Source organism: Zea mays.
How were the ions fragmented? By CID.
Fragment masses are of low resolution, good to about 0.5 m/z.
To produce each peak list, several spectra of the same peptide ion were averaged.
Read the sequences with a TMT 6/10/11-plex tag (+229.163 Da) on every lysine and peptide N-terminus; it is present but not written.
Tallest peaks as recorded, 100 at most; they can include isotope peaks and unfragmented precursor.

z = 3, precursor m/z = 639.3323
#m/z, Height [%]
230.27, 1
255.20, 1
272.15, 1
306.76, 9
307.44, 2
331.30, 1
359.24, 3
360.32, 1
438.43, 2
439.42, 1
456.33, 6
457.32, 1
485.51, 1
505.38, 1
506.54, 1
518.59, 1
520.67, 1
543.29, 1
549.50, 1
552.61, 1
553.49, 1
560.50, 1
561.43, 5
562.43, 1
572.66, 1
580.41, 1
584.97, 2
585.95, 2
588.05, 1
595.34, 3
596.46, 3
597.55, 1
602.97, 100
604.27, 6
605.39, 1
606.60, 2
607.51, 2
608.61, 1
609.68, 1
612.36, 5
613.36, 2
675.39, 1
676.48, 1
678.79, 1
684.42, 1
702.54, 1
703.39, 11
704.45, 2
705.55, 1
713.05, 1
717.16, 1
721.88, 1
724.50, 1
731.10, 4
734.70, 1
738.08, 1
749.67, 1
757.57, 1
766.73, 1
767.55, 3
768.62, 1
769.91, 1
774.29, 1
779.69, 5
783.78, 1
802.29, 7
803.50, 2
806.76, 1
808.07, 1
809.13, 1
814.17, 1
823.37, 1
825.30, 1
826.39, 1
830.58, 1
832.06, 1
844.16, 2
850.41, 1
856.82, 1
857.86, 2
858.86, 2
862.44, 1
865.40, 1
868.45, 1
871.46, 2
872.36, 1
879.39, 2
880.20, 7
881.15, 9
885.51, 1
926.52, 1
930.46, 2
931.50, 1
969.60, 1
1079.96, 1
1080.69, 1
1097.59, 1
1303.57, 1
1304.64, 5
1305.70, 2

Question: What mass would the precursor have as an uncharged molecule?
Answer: The neutral mass is 1914.975 Da, from (m/z − 1.00728) × 3.

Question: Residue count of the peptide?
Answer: Peptide length = 15 residues.

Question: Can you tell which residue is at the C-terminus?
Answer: That is arginine (R).

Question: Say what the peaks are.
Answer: b4 703.39, y5(2+) 306.76, y4 456.33, a3 604.27, b10 1304.64, y5 612.36, b2 561.43, b11(2+) 731.10, b10 iso1 1305.70, b4 iso1 704.45, b14(2+) 871.46, y5 iso1 613.36, y4 iso1 457.32, b2 iso1 562.43

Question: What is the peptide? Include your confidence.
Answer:
1) EW[+15.9949]AAVQTTGDRPSPR (confidence 0.99)

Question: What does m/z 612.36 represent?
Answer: m/z 612.36 is due to y5, that is, the last 5 residues (RPSPR), charge 1+.

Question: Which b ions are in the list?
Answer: b2, b4, b10, b11 and b14.

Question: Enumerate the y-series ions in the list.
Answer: y4 and y5.